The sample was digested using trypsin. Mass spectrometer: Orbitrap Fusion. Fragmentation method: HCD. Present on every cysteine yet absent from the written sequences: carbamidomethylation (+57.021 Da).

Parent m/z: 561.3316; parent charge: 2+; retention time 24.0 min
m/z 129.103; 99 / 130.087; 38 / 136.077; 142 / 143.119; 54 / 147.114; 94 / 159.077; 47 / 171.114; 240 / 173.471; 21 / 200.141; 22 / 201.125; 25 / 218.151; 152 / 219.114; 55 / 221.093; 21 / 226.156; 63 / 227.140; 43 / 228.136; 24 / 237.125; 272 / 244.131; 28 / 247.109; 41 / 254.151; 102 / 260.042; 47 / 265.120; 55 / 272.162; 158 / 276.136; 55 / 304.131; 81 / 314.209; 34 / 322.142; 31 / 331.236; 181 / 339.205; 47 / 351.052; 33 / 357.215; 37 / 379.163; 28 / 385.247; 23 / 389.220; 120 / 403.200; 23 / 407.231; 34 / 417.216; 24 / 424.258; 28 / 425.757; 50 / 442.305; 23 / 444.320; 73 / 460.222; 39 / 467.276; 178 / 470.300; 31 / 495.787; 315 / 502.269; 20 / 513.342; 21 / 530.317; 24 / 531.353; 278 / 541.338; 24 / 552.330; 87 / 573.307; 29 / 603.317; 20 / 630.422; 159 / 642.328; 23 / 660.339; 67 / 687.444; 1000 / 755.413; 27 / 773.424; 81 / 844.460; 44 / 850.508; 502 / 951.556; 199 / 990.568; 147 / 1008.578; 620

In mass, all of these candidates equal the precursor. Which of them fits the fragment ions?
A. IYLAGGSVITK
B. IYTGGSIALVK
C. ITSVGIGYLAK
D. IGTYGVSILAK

Candidate D, IGTYGVSILAK. Matching b and y ions: 2 for A, 4 for B, 4 for C and 13 for D.

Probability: 0.99
Peak identities:
y7: 687.444
y10: 1008.578
y8: 850.508
y10-H2O²⁺: 495.787
y5: 531.353
internal-TY-CO: 237.125
b2: 171.114
y9: 951.556
y3: 331.236
y9-H2O²⁺: 467.276
y6: 630.422
b3: 272.162
y2: 218.151
y10-H2O: 990.568
Y immonium: 136.077
b3-H2O: 254.151
y1-H2O: 129.103
y1: 147.114
parent-H2O²⁺: 552.330
b8-H2O: 773.424
internal-GTY-H2O: 304.131
y4: 444.320
b7-H2O: 660.339
internal-TY: 265.120
a2: 143.119
y8²⁺: 425.757
internal-GT: 159.077
internal-TY-H2O: 247.109
y1-NH3: 130.087
internal-GVSI: 357.215
y3-NH3: 314.209
internal-GTY: 322.142
b6-H2O: 573.307
internal-GTYG: 379.163
internal-GVS: 244.131
y2-NH3: 201.125
b4-H2O: 417.216
internal-SILA: 385.247
y2-H2O: 200.141
internal-YG: 221.093
y5-H2O: 513.342